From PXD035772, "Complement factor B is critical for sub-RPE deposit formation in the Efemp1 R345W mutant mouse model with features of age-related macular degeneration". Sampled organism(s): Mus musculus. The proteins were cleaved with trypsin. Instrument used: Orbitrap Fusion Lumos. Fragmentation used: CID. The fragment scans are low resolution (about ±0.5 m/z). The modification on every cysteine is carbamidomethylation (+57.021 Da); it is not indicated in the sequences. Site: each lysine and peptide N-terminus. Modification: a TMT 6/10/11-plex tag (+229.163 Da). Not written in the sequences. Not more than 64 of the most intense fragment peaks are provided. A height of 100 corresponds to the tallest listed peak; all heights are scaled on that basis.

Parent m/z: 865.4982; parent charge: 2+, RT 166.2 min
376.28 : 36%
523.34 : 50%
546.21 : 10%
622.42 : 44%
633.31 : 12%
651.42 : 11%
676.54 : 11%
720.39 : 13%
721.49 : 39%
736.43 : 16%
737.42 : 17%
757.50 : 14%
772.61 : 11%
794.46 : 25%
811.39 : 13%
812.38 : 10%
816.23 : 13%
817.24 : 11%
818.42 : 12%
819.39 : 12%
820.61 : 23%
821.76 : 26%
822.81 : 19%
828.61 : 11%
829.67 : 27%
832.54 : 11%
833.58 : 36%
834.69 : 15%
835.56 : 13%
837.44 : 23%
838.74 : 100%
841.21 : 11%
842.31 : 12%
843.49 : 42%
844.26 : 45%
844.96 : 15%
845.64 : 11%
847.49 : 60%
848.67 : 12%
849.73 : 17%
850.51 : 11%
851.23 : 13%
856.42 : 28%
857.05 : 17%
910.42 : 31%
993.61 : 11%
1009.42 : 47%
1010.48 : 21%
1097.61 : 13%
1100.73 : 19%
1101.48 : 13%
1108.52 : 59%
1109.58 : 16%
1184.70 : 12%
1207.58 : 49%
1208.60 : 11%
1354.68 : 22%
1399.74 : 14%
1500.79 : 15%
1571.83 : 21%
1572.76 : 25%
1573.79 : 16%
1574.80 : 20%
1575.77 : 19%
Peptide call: TTNSSW(kyn)VVVFK, strong, 90%
Monoisotopic mass: 1728.9816 Da
Mass error: +0.1 ppm
Share of listed intensity explained: 39%
Bonds covered: 9 of 10
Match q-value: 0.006
Source protein: Phosphatidylinositol-binding clathrin assembly protein (Picalm, Q7M6Y3)
Residues: 67-77
Taxon: Mus musculus
Neutral mass: 1728.982 Da
Order not shown by the fragments: T2-N3
Fragment assignments:
y1 376.28
y2 523.34
b3 546.21
y3 622.42
b4 633.31
b5 720.39
y4 721.49
y5 820.61
prec-18^2 856.42
b6 910.42
y6-17 993.61
b7 1009.42
b7+i 1010.48
y7 1097.61
b8 1108.52
b8+i 1109.58
y8 1184.70
b9 1207.58
b9+i 1208.60
b10 1354.68
y10 1399.74